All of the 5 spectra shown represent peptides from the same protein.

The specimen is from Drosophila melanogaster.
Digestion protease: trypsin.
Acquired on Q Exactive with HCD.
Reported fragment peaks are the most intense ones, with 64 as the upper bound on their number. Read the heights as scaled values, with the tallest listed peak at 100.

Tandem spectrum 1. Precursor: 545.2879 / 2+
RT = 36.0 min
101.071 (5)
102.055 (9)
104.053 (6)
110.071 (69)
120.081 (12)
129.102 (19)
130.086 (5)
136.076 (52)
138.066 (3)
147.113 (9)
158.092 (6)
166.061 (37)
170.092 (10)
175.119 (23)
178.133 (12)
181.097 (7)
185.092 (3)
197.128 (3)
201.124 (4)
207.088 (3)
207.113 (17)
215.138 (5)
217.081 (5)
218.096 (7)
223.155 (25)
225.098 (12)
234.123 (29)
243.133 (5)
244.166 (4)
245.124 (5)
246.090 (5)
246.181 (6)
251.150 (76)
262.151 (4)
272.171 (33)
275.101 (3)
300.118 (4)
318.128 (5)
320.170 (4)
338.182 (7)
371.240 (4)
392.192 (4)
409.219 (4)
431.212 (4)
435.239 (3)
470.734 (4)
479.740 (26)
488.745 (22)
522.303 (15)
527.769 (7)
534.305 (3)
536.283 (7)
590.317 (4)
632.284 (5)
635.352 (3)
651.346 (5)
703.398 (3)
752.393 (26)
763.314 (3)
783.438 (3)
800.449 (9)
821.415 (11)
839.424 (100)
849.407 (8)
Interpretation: LHSTELFSR
Reliability: near certain
Marked peaks: y7 at 839.42 | b2 at 251.15 | Imm-H at 110.07 | y6 at 752.39 | y8-H2O++ at 479.74 | a2 at 223.16 | y1 at 175.12 | y8++ at 488.75 | y4 at 522.30 | internal-HS at 225.10 | Imm-F at 120.08 | y7-H2O at 821.42 | Imm-E at 102.06 | parent-H2O++ at 536.28 | b3 at 338.18 | y1-NH3 at 158.09 | internal-STE at 318.13 | internal-EL-CO at 215.14 | internal-EL at 243.13 | y2-NH3 at 245.12 | y5 at 651.35 | y3-NH3 at 392.19 | internal-STE-H2O at 300.12 | y3 at 409.22 | y2 at 262.15 | b3-H2O at 320.17 | internal-STEL at 431.21 | internal-HS-H2O at 207.09

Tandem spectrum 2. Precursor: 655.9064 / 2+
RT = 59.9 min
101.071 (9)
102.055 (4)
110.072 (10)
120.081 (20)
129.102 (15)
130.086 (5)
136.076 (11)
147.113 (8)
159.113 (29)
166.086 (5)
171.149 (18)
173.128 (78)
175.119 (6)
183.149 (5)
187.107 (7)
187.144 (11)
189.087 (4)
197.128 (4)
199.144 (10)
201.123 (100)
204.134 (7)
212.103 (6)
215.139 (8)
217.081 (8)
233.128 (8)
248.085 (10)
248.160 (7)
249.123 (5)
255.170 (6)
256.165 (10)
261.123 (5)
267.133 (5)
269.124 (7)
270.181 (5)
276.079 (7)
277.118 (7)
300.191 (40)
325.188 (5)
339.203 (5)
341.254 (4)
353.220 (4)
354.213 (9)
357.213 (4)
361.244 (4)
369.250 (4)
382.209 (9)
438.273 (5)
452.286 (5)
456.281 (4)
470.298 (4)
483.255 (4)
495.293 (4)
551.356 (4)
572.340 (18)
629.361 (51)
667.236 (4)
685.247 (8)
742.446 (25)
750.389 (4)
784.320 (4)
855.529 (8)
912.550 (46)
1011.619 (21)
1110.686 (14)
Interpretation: TVVVGLIGPNITK
Reliability: near certain
Marked peaks: b2 at 201.12 | a2 at 173.13 | y6 at 629.36 | y9 at 912.55 | b3 at 300.19 | y7 at 742.45 | y10 at 1011.62 | y5 at 572.34 | internal-VV-CO at 171.15 | y1-H2O at 129.10 | y11 at 1110.69 | internal-IT-CO at 187.14 | internal-VV at 199.14 | internal-VVG at 256.17 | internal-IGPN at 382.21 | y1 at 147.11 | y8 at 855.53 | internal-IT at 215.14 | y2 at 248.16 | internal-GPN at 269.12 | internal-PN at 212.10 | internal-VGL at 270.18 | internal-PNI at 325.19 | y1-NH3 at 130.09 | b5-H2O at 438.27 | internal-VVGL at 369.25 | y3 at 361.24 | b5 at 456.28 | internal-IT-H2O at 197.13 | b6-H2O at 551.36

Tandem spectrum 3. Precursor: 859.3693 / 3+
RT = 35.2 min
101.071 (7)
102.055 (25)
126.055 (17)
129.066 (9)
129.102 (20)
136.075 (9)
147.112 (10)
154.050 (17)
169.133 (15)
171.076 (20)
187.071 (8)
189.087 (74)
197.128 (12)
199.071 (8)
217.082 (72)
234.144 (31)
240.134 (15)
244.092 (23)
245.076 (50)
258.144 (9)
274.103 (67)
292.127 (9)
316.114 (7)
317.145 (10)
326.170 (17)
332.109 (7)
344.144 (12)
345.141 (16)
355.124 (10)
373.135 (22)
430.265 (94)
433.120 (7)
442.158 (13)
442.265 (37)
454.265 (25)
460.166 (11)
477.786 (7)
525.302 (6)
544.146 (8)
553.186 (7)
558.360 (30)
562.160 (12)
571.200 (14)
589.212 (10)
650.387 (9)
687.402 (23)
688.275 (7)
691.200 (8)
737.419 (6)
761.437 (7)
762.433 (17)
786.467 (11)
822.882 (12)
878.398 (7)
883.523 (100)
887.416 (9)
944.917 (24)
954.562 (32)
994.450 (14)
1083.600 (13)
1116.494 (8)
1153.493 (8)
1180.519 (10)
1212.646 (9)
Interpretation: SEGADEVDESDDDEEAPVEKPVSK
Reliability: near certain
Marked peaks: y8 at 883.52 | y4 at 430.27 | a2 at 189.09 | b2 at 217.08 | b3 at 274.10 | internal-DE at 245.08 | y8++ at 442.27 | y9 at 954.56 | y2 at 234.14 | y5 at 558.36 | internal-PVEK at 454.27 | Imm-E at 102.06 | y17++ at 944.92 | y6 at 687.40 | internal-GAD at 244.09 | internal-EGAD at 373.14 | y1-H2O at 129.10 | internal-PVE at 326.17 | b4 at 345.14 | internal-EK-H2O at 240.13 | internal-PV-CO at 169.13 | y18++ at 994.45 | b6-H2O at 571.20 | b5-H2O at 442.16 | y10 at 1083.60 | internal-DEV at 344.14 | y15++ at 822.88 | internal-PV at 197.13 | b5 at 460.17 | y7 at 786.47 | y1 at 147.11 | a4 at 317.15 | b6 at 589.21 | y22++ at 1180.52 | y11 at 1212.65 | internal-GA at 129.07 | internal-PVEKPV at 650.39 | internal-EK at 258.14 | y20++ at 1116.49 | b2-H2O at 199.07 | internal-EG at 187.07 | internal-DES at 332.11 | b7 at 688.28 | y9++ at 477.79 | internal-GA-CO at 101.07 | internal-ADE at 316.11 | y16-H2O++ at 878.40 | internal-SDDD at 433.12

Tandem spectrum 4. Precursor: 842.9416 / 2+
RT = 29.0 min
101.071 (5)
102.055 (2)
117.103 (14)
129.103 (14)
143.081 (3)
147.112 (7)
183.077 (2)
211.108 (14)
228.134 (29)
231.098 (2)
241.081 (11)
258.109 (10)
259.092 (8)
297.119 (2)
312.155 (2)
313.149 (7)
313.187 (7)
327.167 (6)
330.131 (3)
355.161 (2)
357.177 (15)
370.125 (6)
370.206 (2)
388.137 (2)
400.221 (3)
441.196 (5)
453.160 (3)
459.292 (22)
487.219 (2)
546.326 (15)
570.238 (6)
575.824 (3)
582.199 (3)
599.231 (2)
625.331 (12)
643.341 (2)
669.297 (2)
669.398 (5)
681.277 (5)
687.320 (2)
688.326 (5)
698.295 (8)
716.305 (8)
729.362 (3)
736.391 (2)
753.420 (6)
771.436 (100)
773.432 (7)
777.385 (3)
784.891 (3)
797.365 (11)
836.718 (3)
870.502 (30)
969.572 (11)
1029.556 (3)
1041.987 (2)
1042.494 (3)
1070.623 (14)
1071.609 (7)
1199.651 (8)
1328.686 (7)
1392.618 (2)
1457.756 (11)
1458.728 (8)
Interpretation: VQEEETVVPQSPSKK
Reliability: near certain
Marked peaks: y7 at 771.44 | y8 at 870.50 | b2 at 228.13 | y4 at 459.29 | y5 at 546.33 | b3 at 357.18 | y10 at 1070.62 | b2-NH3 at 211.11 | y1-H2O at 129.10 | internal-PQSPSK at 625.33 | internal-EE-H2O at 241.08 | y13 at 1457.76 | b7-H2O at 797.37 | y9 at 969.57 | internal-QE at 258.11 | b6 at 716.31 | internal-EE at 259.09 | y11 at 1199.65 | b6-H2O at 698.30 | y1 at 147.11 | internal-PQS at 313.15 | internal-PSK at 313.19 | y7-H2O at 753.42 | internal-EEE-H2O at 370.13 | Imm-Q at 101.07 | internal-SPSK at 400.22 | y14-NH3++ at 784.89 | internal-EEE at 388.14 | internal-ET at 231.10 | Imm-E at 102.06

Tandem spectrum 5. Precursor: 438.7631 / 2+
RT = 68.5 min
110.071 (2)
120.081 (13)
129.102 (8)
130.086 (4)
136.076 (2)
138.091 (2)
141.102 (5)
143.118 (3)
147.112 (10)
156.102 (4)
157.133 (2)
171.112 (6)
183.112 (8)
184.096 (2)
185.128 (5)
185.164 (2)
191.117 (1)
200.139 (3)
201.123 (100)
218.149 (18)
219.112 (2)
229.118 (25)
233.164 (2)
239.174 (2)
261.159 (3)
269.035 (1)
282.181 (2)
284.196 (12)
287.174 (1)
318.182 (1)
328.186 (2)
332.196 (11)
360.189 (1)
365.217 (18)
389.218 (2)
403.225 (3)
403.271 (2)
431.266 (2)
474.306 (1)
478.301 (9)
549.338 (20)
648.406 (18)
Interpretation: DLVALFAK
Reliability: near certain
Marked peaks: a2 at 201.12 | b2 at 229.12 | y5 at 549.34 | y6 at 648.41 | y2 at 218.15 | y3 at 365.22 | Imm-F at 120.08 | internal-LVA at 284.20 | internal-ALF at 332.20 | y1 at 147.11 | y4 at 478.30 | y1-H2O at 129.10 | internal-VA at 171.11 | internal-AL at 185.13 | y1-NH3 at 130.09 | internal-LF at 261.16 | y2-H2O at 200.14 | internal-VA-CO at 143.12 | internal-LF-CO at 233.16 | internal-AL-CO at 157.13 | b3 at 328.19 | internal-FA at 219.11 | internal-VALF at 431.27 | internal-FA-CO at 191.12

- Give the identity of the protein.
  DNA-binding protein modulo (mod, P13469).

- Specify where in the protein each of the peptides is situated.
  VQEEETVVPQSPSKK (32-46), SEGADEVDESDDDEEAPVEKPVSK (120-143), DLVALFAK (190-197), TVVVGLIGPNITK (259-271), LHSTELFSR (314-322).

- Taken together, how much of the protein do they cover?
  Sequence coverage is 13% (69 of 542 residues).